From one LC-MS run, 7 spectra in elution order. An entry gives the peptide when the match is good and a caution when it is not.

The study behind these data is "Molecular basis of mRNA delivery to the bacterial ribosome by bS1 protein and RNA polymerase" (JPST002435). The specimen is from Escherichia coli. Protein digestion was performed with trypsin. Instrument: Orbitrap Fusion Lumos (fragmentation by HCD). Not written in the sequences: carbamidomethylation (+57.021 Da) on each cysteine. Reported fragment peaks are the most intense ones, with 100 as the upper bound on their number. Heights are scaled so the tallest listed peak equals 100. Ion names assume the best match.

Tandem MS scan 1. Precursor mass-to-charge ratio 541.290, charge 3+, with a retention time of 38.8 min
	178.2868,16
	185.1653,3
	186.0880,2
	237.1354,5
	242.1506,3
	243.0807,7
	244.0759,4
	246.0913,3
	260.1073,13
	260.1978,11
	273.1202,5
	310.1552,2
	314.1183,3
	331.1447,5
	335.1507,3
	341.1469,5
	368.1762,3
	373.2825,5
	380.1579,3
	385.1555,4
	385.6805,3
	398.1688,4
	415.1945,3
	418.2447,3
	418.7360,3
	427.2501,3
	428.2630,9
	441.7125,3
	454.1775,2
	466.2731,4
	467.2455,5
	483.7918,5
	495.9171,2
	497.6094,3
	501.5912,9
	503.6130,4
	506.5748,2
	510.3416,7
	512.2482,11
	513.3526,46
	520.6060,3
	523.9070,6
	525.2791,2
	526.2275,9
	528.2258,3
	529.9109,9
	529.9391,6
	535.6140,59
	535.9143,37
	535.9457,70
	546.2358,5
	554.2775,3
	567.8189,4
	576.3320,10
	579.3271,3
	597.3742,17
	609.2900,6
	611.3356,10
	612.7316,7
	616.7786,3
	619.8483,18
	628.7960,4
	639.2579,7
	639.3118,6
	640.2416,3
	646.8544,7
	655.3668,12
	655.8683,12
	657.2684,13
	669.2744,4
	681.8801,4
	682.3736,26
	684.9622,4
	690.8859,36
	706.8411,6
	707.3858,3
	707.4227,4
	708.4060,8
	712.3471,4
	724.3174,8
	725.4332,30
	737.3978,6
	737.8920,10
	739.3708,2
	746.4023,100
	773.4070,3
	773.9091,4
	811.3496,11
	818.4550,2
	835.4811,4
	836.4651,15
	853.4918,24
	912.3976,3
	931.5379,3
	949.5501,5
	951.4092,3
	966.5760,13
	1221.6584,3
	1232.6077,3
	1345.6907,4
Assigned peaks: y2 +LK (260.1978), y3 +L (373.2825), y4 +H (510.3416), y5 +S (597.3742), y6 +Q (725.4332), y7 +Q (853.4918), y7 2+ (427.2501), y8 +L (966.5760), y8 2+ (483.7918), y10 2+ +GQ (576.3320), y13 2+ +AAS(-18.01) (681.8801), y14 3+ +Q (497.6094), b2 +MQ (260.1073), b3 +A (331.1447), b6 +AS(-18.01)G (528.2258), y6-H2O (707.4227), y6-NH3 (708.4060), y7-H2O (835.4811), y7-NH3 (836.4651), y7-H2O 2+ (418.2447), y7-NH3 2+ (418.7360), y8-NH3 (949.5501), y10-NH3 2+ (567.8189), y14-NH3 2+ (737.3978), b2-NH3 (243.0807), b3-NH3 (314.1183), b4-NH3 (385.1555), b5-NH3 (454.1775), b7-NH3 (639.2579), b12-NH3 2+ (616.7786), p-NH3 3+ (535.6140), p-NH3 3+ iso1 (535.9457)
Candidates, best first:
#1 MQAAS(-18.01)GQLQQSHLLK (confidence 35%)

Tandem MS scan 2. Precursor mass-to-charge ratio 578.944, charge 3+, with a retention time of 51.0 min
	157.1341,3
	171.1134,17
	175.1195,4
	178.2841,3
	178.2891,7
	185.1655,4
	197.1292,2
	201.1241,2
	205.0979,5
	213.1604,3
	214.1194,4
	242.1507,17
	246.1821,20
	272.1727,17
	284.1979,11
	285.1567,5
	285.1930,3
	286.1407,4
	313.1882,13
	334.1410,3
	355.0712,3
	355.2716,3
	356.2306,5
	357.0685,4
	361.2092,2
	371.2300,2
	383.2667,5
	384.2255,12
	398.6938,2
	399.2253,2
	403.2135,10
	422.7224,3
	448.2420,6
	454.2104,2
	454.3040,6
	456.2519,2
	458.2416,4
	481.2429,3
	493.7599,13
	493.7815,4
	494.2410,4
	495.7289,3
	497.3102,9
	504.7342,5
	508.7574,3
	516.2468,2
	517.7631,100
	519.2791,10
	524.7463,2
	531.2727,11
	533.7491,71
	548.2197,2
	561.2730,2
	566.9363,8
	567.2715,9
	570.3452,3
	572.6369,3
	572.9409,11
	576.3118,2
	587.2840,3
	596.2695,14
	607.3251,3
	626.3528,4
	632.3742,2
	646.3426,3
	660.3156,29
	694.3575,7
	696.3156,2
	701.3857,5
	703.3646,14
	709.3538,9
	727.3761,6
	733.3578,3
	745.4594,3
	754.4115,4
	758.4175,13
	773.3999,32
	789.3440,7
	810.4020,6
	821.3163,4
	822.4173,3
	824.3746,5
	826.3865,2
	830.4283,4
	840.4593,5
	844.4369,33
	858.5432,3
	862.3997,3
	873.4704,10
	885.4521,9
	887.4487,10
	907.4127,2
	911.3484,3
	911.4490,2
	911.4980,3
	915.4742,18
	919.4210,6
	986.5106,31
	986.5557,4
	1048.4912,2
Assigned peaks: y1 +R (175.1195), y3 +E(+14.02)Y (481.2429), y4 +D (596.2695), y5 +L (709.3538), y6 +T (810.4020), y7 +T (911.4490), b6 (696.3156), b8 +GA (824.3746), b9-H2O (907.4127), b9-H2O 2+ (454.2104), b10-H2O 2+ (504.7342), b11-H2O 2+ (561.2730), p-H2O 3+ (572.9409)
Candidates, best first:
#1 GELHCVGATTLDE(+14.02)YR (confidence 35%)

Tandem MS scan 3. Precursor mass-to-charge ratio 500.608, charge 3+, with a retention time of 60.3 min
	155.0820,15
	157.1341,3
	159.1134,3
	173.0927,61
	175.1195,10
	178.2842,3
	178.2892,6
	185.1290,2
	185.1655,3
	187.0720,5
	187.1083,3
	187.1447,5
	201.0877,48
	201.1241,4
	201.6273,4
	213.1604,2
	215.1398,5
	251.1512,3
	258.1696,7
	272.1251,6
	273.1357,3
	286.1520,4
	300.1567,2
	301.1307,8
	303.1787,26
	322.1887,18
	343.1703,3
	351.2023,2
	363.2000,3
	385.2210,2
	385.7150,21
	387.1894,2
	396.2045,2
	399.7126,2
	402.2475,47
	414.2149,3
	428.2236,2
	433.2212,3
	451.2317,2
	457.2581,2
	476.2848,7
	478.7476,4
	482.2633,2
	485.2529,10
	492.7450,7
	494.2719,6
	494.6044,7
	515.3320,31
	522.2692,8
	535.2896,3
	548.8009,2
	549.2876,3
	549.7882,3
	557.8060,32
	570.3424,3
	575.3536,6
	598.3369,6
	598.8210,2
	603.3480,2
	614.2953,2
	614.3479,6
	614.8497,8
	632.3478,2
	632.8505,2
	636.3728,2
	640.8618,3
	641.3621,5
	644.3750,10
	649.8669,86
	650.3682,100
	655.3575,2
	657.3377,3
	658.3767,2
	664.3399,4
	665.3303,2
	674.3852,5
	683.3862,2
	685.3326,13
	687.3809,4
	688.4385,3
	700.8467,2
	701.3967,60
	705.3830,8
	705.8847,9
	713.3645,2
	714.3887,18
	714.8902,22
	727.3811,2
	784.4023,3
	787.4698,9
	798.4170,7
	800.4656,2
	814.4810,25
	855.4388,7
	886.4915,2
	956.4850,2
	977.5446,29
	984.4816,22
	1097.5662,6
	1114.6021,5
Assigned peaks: y1 +R (175.1195), y6 (701.3967), y6 2+ (351.2023), y7 +L (814.4810), y13 2+ (714.8902), b4 (387.1894), y2-H2O (286.1520), y3-H2O (385.2210), y6-H2O (683.3862), y10-NH3 2+ (548.8009), y13-H2O 2+ (705.8847), p-H2O 3+ (494.6044)
Candidates, best first:
#1 AVTN(+0.98)VAELNALVER (confidence 90%)
Organism: Escherichia coli

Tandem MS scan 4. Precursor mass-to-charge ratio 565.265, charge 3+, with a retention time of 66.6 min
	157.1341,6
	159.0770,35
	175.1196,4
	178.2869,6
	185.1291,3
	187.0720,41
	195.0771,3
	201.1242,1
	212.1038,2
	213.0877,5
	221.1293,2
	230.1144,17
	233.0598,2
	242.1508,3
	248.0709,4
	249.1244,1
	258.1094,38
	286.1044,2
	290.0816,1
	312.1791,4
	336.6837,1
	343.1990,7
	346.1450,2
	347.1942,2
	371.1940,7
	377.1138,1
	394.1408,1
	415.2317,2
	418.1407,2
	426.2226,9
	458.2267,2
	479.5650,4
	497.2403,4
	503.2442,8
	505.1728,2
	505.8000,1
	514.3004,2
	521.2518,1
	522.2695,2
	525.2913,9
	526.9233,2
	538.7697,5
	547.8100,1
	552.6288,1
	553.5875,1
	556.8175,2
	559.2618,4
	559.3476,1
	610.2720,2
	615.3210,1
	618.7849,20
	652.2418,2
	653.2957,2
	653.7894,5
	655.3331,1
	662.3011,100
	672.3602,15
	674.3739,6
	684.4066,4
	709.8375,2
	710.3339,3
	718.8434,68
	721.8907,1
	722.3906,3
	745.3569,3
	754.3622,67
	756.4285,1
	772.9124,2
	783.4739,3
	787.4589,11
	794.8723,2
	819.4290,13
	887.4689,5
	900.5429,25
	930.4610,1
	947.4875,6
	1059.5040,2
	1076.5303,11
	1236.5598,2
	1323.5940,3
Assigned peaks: none made
Candidates, best first: none found

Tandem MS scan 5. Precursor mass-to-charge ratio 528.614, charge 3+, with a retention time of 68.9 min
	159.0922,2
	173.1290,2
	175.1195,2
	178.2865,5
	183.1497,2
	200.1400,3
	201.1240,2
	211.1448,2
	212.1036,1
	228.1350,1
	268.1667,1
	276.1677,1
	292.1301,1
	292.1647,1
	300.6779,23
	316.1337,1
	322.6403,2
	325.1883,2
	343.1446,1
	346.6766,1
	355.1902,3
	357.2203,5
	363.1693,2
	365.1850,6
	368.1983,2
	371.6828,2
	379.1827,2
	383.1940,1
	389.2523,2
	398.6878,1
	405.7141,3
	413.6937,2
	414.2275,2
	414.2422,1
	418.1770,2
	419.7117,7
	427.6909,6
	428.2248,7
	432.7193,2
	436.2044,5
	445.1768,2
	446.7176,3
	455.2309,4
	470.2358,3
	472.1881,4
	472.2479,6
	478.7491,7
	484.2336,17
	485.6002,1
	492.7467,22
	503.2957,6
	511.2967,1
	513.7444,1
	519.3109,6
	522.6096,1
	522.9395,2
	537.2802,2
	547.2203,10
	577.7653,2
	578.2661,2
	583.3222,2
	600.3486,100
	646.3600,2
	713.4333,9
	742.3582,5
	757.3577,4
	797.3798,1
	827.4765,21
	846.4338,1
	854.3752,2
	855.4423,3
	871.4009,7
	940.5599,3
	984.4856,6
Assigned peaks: none made
Candidates, best first: unassigned

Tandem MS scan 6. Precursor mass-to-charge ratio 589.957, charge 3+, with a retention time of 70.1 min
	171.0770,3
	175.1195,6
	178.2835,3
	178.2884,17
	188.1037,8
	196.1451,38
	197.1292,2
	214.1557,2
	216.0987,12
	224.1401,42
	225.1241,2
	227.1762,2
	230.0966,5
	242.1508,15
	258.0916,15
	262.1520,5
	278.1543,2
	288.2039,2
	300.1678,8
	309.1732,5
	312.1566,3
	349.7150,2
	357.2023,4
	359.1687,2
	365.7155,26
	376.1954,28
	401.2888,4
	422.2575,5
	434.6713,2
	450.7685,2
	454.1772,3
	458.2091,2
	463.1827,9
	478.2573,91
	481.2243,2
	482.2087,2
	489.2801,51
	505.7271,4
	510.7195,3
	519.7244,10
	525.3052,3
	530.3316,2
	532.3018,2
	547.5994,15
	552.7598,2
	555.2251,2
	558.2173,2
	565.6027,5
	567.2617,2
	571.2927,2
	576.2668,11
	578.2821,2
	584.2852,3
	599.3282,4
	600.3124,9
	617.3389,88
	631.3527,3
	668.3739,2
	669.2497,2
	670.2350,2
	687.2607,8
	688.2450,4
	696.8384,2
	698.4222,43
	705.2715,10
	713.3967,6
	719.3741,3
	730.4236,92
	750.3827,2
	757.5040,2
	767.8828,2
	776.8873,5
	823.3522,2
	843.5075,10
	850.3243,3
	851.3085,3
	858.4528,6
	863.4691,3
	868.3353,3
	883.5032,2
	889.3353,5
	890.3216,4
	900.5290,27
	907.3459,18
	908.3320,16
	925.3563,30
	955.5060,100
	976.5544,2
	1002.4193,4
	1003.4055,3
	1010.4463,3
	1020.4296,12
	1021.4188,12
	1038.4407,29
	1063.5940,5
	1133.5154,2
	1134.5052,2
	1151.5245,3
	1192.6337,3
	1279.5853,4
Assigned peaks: none made
Candidates, best first: none found

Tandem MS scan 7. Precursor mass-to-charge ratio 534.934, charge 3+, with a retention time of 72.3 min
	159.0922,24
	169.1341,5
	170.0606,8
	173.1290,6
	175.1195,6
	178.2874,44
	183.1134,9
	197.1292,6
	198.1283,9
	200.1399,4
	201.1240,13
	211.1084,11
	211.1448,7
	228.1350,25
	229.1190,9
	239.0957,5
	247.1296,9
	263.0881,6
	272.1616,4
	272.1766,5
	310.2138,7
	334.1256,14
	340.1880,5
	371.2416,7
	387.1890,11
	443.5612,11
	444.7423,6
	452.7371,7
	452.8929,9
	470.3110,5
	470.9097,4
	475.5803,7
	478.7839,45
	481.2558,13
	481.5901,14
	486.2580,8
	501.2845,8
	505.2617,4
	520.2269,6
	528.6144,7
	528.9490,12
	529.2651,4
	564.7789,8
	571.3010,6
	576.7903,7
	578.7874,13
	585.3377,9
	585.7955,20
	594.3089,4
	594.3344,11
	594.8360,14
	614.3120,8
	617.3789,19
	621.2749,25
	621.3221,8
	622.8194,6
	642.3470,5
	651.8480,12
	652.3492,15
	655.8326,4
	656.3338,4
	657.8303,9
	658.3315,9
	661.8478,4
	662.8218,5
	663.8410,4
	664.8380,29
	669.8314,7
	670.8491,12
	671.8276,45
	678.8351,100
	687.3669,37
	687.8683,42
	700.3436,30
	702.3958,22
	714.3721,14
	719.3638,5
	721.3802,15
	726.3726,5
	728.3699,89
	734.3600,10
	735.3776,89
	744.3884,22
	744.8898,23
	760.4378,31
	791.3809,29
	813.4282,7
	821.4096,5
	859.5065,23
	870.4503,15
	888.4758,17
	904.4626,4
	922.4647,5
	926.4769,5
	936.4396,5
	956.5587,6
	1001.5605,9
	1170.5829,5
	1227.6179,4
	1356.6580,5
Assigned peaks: y2 +LD (247.1296), b2 +ID (229.1190), b4 +KE (486.2580), b6 +GV (642.3470), b8 +FH (926.4769), b10 +TE(+14.02) (1170.5829), b10 2+ (585.7955), b11 +W (1356.6580), b11 2+ (678.8351), b12 2+ +L (735.3776), b2-H2O (211.1084), b3-NH3 (340.1880), b9-H2O 2+ (505.2617), b10-H2O 2+ (576.7903), b11-H2O 2+ (669.8314), b12-H2O 2+ (726.3726), a2 (201.1240), imm. W (159.0922)
Candidates, best first:
#1 IDKEGVFHTE(+14.02)WLD (confidence 85%)
Organism: Escherichia coli